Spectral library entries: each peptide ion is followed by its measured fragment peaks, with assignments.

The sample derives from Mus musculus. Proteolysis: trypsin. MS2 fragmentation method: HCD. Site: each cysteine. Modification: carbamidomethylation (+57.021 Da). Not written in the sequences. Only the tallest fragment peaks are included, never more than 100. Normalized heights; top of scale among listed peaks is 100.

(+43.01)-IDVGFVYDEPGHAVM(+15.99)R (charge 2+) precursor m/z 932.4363
113.413 ... 5
120.081 ... 8 immonium F
124.540 ... 5
127.866 ... 5
129.038 ... 5
129.103 ... 22 a1
157.097 ... 17 b1
162.291 ... 5
175.119 ... 6 y1
187.108 ... 6
205.098 ... 6 GF internal
226.253 ... 7
226.268 ... 6
272.124 ... 59 b2
343.197 ... 19 a3
371.193 ... 43 b3
419.193 ... 6 DVGF internal
428.215 ... 100 b4
428.248 ... 6
428.261 ... 6 y4-64
492.261 ... 7 y4
494.358 ... 6
575.283 ... 19 b5
719.396 ... 49 y7-64
783.392 ... 47 y7
848.437 ... 31 y8-64
912.436 ... 24 y8
963.462 ... 28 y9-64
1027.465 ... 22 y9
1126.529 ... 67 y10-64
1172.523 ... 6 y10-18
1190.526 ... 64 y10
1225.595 ... 23 y11-64
1289.592 ... 23 y11
1429.695 ... 31 y13-64
1493.678 ... 9 y13
Confidence: 90%

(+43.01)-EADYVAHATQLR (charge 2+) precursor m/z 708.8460
110.072 ... 26 immonium H
113.410 ... 5
120.081 ... 20
129.102 ... 18
136.076 ... 76 immonium Y
145.061 ... 8 a1
147.113 ... 7
173.056 ... 45 b1
175.119 ... 46 y1
181.097 ... 9
200.140 ... 6
225.218 ... 15
229.118 ... 5
244.093 ... 9 b2
273.042 ... 23
275.102 ... 5
291.053 ... 21
292.128 ... 28
316.113 ... 6
359.120 ... 53 b3
363.205 ... 9 y6(2+)
398.726 ... 7 y7(2+)
491.159 ... 16
517.312 ... 15 y4
522.183 ... 20 b4
588.347 ... 41 y5
589.337 ... 7
655.826 ... 12
668.819 ... 8
725.405 ... 57 y6
796.443 ... 100 y7
862.446 ... 22
895.509 ... 31 y8
910.398 ... 25
1058.570 ... 19 y9
1090.549 ... 10
1173.596 ... 32 y10
Confidence: 90%

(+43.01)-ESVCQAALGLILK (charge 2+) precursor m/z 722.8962
101.060 ... 6
102.056 ... 11 immonium E
103.040 ... 100
103.076 ... 31
117.055 ... 11
117.092 ... 2
119.071 ... 3
129.103 ... 10 y1-18
130.087 ... 5 y1-17
131.071 ... 11
133.044 ... 15 immonium C(cam)
133.086 ... 63
133.092 ... 2
140.107 ... 3
145.061 ... 12 a1
147.066 ... 15
147.102 ... 26
147.113 ... 13 y1
154.123 ... 11
157.134 ... 6
159.113 ... 9 SV-28 internal
161.081 ... 2
163.097 ... 3
170.118 ... 2
171.150 ... 19
173.056 ... 28 b1
175.097 ... 6
177.113 ... 18
178.065 ... 10
181.061 ... 2
187.109 ... 5 SV internal
191.092 ... 7
191.129 ... 6
199.072 ... 6
199.182 ... 3
205.107 ... 2
207.123 ... 5
212.021 ... 2
217.083 ... 2
221.139 ... 2
225.798 ... 2
226.218 ... 6
235.119 ... 3
242.078 ... 38 b2-18
260.089 ... 27 b2
260.106 ... 2 VC internal
260.198 ... 21 y2
272.070 ... 3
284.197 ... 11 LGL internal
289.097 ... 22 CQ internal
293.223 ... 2
305.663 ... 2
307.239 ... 6
313.152 ... 14
313.186 ... 2 AALG internal
323.233 ... 3
327.228 ... 2
331.162 ... 3 a3
341.146 ... 29 b3-18
347.139 ... 3 SVC internal
355.235 ... 8 ALGL internal
359.157 ... 16 b3
360.133 ... 14 CQA internal
367.200 ... 2
369.287 ... 2
373.283 ... 16 y3
397.283 ... 3 LGLI internal
424.220 ... 2
426.273 ... 7
431.172 ... 9 CQAA internal
468.319 ... 5
486.366 ... 9 y4
519.188 ... 2 b4
522.317 ... 5
534.818 ... 2
535.312 ... 6 y10-17(2+)
536.332 ... 2
537.304 ... 3
539.357 ... 3
543.388 ... 31 y5
543.825 ... 5 y10(2+)
551.320 ... 8
566.342 ... 8
584.254 ... 3
599.262 ... 2
617.276 ... 3
656.472 ... 27 y6
686.371 ... 3
714.363 ... 10
718.285 ... 18 b6
727.510 ... 34 y7
789.322 ... 2 b7
798.547 ... 43 y8
827.445 ... 7
909.584 ... 10 y9-17
926.604 ... 20 y9
1069.602 ... 2 y10-17
1086.636 ... 43 y10
1272.744 ... 6 y12
1273.731 ... 6
Confidence: 90%